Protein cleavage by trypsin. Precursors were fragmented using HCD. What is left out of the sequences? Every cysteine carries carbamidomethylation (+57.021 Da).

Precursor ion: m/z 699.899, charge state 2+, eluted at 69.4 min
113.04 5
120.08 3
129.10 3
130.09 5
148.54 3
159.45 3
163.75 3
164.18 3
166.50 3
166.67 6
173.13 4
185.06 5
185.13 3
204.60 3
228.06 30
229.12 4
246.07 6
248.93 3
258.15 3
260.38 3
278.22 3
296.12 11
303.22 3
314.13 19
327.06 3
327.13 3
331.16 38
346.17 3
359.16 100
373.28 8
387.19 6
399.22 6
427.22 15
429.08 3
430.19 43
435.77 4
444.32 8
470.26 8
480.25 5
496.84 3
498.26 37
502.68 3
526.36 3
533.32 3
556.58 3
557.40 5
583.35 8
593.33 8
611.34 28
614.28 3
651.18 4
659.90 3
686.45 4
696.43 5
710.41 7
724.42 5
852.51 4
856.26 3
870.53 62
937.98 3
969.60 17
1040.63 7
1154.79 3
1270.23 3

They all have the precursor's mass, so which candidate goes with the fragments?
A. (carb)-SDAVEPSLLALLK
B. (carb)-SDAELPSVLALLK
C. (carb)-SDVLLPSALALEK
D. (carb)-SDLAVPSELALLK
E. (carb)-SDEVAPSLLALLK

Answer: D

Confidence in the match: 0.99
Peak assignments: 129.10 y1-H2O, 130.09 y1-NH3, 185.13 internal-LA, 228.06 b2-H2O, 229.12 internal-DL, 246.07 b2, 296.12 internal-PSE-H2O, 314.13 internal-PSE, 331.16 a3, 359.16 b3, 373.28 y3, 399.22 internal-DLAV, 427.22 internal-PSEL, 430.19 b4, 435.77 y8²⁺, 444.32 y4, 498.26 internal-PSELA, 557.40 y5, 611.34 internal-PSELAL, 686.45 y6, 852.51 y8-H2O, 870.53 y8, 969.60 y9, 1040.63 y10